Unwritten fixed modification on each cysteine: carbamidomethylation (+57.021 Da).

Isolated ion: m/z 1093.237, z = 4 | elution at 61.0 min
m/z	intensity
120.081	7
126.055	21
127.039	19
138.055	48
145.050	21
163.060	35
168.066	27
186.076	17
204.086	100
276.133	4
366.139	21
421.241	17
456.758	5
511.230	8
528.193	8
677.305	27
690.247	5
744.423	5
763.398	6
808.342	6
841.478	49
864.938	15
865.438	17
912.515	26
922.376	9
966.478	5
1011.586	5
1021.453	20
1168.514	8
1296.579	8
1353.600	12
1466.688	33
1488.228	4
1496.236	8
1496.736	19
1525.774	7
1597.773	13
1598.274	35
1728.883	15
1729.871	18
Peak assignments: 744.42 y7, 841.48 y8 +P, 421.24 y8 2+, 912.52 y9 +A, 456.76 y9 2+, 1011.59 y10 +V, 1525.77 y15, 763.40 y15 2+, 808.34 b6, 922.38 b7 +N, 1021.45 b8 +V, 511.23 b8 2+, 1168.51 b9 +F, 1296.58 b10 +Q, 1353.60 b11 +G, 677.31 b11 2+, 1466.69 b12 +I, 138.06 HexNAc fragment oxonium, 168.07 HexNAc-2H2O oxonium, 186.08 HexNAc-H2O oxonium, 204.09 HexNAc oxonium, 366.14 HexHexNAc oxonium, 528.19 Hex2HexNAc oxonium, 1496.24 Y0 2+, 1597.77 Y1 2+, 276.13 int FQ, 120.08 imm. F, 1496.74 Y0 2+ M+1, 1598.27 Y1 2+ M+1
Interpretation: RDYNCVNVFQGIPDN[+1378.4757]STVAPGAEINIK
Confidence: probable
Modified residues: an N-glycan of composition HexNAc2Hex6 on N15; Theoretical neutral mass: 4368.9313 Da; Matched intensity: 76%; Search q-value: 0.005; Protein's organism: Aspergillus oryzae; Neutral mass: 4368.919 Da; Order not shown by the fragments: R1-V6, P13-T17, G21-K27

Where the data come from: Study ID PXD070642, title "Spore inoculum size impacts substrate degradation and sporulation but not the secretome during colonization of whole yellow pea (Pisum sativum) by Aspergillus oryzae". The study's record names Lathyrus oleraceus and Aspergillus oryzae RIB40. Conditions of this sample: material: aqueous extract of colonized pea; time: 7 days; medium: whole yellow pea (solid-state fermentation). Cleavage enzyme: trypsin. MS/MS acquired on Orbitrap Exploris 480.